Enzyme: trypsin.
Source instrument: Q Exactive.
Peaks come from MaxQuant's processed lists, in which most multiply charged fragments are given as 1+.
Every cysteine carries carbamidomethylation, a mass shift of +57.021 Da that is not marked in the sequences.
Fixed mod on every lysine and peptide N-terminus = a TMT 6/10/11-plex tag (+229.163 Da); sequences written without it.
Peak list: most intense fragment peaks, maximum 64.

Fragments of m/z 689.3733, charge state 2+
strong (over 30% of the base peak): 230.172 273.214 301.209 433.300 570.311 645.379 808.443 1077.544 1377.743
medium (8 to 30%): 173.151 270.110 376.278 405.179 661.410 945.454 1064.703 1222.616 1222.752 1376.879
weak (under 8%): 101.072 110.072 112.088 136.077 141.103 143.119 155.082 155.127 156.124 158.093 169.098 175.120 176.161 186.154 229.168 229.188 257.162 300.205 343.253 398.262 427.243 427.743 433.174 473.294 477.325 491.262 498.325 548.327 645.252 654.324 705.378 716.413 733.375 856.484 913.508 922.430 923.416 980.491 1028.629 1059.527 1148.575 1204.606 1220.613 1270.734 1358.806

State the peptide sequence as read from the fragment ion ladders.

The precursor m/z of 689.3733 at charge 2+ translates to a neutral mass of 1376.732 Da.

y ions in order from the C-terminus, measured from water plus a proton (19.018):
y1 376.278: +357.260 = K(+229.16)
y2 433.300: +57.022 = G
y3 548.327: +115.027 = D
y4 645.379: +97.052 = P
y5 808.443: +163.064 = Y
y7 980.491: +172.048 = possibly D + G (order not shown)
y8 1077.544: +97.053 = P
From the last y ion to the whole peptide (MH+): 300.20 = A with the terminal +229.16

b series, N-terminal residue first, counted from a proton (1.007):
b1 301.209: +300.202 = A with the terminal +229.16
b2 398.262: +97.053 = P
b4 570.311: +172.049 = possibly D + G (order not shown)
b5 733.375: +163.064 = Y
b7 945.454: +212.079 = possibly D + P (order not shown)
Interval from the last b ion to the full peptide (MH+ less H2O): 414.27 = possibly G + K(+229.16) (order not shown)

Sequence with mass gaps: AP(172.049 Da)YPDGK.

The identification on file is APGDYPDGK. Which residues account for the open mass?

Gap 172.049 -> GD (172.048)
Peptide mass: 1376.734 Da (calculated).

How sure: 99%
Peaks accounted for: 136.077 Y immonium | 155.082 internal PG | 230.172 intact tag | 270.110 internal PGD | 273.214 a1 | 301.209 b1 | 376.278 y1 | 398.262 b2 | 433.174 internal PGDY | 433.300 y2 | 548.327 y3 | 570.311 b4 | 645.252 internal PGDYPD | 645.379 y4 | 705.378 a5 | 733.375 b5 | 808.443 y5 | 945.454 b7 | 980.491 y7 | 1059.527 y8-H2O | 1077.544 y8 | 1377.743 precursor